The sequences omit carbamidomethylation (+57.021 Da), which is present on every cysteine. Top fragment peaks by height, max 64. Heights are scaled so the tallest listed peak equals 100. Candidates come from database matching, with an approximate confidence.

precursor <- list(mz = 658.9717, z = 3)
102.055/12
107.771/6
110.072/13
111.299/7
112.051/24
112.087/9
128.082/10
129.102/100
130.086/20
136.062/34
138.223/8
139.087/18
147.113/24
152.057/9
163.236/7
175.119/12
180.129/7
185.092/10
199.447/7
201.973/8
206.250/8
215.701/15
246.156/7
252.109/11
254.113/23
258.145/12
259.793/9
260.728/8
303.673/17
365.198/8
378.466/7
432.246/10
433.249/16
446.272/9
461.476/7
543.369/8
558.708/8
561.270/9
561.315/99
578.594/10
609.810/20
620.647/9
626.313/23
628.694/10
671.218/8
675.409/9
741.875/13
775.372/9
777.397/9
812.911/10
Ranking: unidentified
Measured neutral mass: 1973.893 Da

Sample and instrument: The sample originates from Homo sapiens. Conditions of this sample: material: cultured cells (cell line). The experiment used Q Exactive HF as its mass spectrometer.